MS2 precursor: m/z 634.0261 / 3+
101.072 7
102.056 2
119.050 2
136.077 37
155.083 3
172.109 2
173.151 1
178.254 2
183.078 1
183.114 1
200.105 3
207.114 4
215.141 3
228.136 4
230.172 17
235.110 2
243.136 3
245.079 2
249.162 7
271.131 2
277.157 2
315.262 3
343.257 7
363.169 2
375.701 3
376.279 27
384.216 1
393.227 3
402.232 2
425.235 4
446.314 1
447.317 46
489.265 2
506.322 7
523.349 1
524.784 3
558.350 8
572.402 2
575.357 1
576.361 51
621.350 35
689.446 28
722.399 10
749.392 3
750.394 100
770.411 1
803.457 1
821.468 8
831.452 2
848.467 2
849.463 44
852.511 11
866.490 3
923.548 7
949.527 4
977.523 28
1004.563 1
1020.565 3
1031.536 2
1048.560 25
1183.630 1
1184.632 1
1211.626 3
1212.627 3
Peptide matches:
1. (tmt)-LYDEVQAYLEAK(tmt)	0.99
Formula: C82[13C]8H140N16[15N]2O26 | Calculated monoisotopic mass: 1899.0395 Da | Intensity explained: 93% | Backbone bonds with an ion: 11 of 11 | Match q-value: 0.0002 | Protein match: Phosphoenolpyruvate carboxykinase (ATP) (pckA, B8FZX0) | Residues: 76-87 | Observed mass: 1899.056 Da | Order taken from the database: none
Annotated peaks:
101.072,immonium Q
102.056,immonium E
136.077,immonium Y
172.109,int QA-CO
200.105,int QA
207.114,int AY-CO
215.141,int LE-CO
228.136,int VQ
230.172,cleaved tag
235.110,int AY
243.136,int LE
245.079,int DE
249.162,int YL-CO
277.157,int YL
315.262,a1
343.257,b1
363.169,int QAY
376.279,y1
447.317,y2
506.322,b2
558.350,y3-H2O
576.361,y3
621.350,b3
689.446,y4
722.399,a4
750.394,b4
770.411,y11-H2O++
821.468,a5
831.452,b5-H2O
849.463,b5
852.511,y5
923.548,y6
949.527,a6
977.523,b6
1020.565,a7
1031.536,b7-NH3
1048.560,b7
1183.630,a8
1184.632,a8 iso1
1211.626,b8
1212.627,b8 iso1

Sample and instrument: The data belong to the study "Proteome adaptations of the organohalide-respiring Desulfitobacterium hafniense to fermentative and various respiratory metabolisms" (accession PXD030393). Species: Desulfitobacterium hafniense DCB-2. Recorded for this sample: strain: DCB-2; material: cells; extract: OFF-Gel peptide fraction; fraction: 01. The peptides come from proteins digested with trypsin. Tandem mass spectra were obtained on Orbitrap Fusion Lumos by means of HCD fragmentation.